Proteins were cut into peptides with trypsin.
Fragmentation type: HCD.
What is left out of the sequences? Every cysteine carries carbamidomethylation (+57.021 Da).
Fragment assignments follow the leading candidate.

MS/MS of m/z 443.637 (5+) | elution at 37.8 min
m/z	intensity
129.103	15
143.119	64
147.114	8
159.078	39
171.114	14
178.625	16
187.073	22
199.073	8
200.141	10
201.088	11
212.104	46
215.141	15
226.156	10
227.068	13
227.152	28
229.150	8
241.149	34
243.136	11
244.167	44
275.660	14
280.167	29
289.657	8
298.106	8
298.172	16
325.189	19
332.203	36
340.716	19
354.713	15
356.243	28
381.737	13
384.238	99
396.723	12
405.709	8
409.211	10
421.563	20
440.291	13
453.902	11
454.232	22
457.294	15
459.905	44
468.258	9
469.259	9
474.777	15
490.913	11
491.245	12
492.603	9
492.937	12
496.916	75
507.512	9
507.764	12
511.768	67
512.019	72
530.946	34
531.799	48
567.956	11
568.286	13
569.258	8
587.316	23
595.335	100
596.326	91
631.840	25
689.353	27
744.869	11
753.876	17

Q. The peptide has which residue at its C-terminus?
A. Lysine, K.

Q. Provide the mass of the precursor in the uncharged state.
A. Mass (neutral) 2213.149 Da, computed as (m/z − 1.00728) × 5.

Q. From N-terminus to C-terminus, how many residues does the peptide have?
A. It contains 20 residues.

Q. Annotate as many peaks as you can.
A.
147.11 → y1
244.17 → y2
440.29 → y4
381.74 → y7 2+
474.78 → y8 2+
531.80 → y9 2+
596.33 → y10 2+
631.84 → y11 2+
421.56 → y11 3+
689.35 → y12 2+
459.91 → y12 3+
753.88 → y13 2+
384.24 → b4
241.15 → b5 2+
595.34 → b6
298.17 → b6 2+
354.71 → b7 2+
129.10 → y1-H2O
226.16 → y2-H2O
587.32 → y10-H2O 2+
744.87 → y13-H2O 2+
289.66 → b6-NH3 2+
356.24 → a4
143.12 → internal GI-CO
159.08 → internal DA-CO
171.11 → internal GI
187.07 → internal DA
201.09 → internal AE
212.10 → internal PN
215.14 → internal IE-CO
243.14 → internal IE
325.19 → internal IPN
454.23 → internal PNIE
569.26 → internal PNIED

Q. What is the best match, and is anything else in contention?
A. GRGIPNIEDAENWHGKPVPK [0.99]